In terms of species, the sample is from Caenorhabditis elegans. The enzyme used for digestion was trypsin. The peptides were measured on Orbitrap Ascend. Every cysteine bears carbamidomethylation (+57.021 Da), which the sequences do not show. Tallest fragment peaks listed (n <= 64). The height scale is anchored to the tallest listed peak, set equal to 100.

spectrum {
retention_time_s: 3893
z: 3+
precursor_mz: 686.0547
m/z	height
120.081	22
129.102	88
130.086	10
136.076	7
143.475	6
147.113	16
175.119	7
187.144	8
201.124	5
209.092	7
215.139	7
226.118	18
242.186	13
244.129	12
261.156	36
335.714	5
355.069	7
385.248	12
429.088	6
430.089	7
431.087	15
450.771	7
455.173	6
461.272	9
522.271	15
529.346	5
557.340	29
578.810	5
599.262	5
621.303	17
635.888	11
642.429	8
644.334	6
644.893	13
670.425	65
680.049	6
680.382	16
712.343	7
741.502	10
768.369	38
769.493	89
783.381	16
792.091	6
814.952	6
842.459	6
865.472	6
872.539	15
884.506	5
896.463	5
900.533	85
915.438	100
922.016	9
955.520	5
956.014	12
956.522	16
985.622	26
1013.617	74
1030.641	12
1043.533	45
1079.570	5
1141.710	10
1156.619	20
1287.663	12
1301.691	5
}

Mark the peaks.
y1 +K 147.11
y2 +N 261.16
y4 +SI 461.27
y5 +C 621.30
y6 +F 768.37
y7 +F 915.44
y8 +K 1043.53
y8++ 522.27
y9 +L 1156.62
y9++ 578.81
y10 +M 1287.66
y10++ 644.33
b5 557.34
b6 +I 670.43
b6++ 335.71
b7 +V 769.49
b7++ 385.25
b8 +M 900.53
b8++ 450.77
b9 +L 1013.62
b10 +K 1141.71
b11++ +F 644.89
b16++ 955.52
y1-H2O 129.10
y1-NH3 130.09
y2-NH3 244.13
b2-NH3++ 120.08
b11-H2O++ 635.89
a5 529.35
a6 642.43
a7 741.50
a8 872.54
a9 985.62
precursor-H2O+++ 680.05
precursor-NH3+++ 680.38
TI-CO internal 187.14
SI internal 201.12
TI internal 215.14
LK internal 242.19
FFC internal 455.17
b16++ iso1 956.01
b16++ iso2 956.52

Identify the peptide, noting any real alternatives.
VRSTIIVMLKFFCSINK
Chance of being right: 99%
Also possible: none in contention

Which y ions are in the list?
y1, y2, y4, y5, y6, y7, y8, y9 and y10.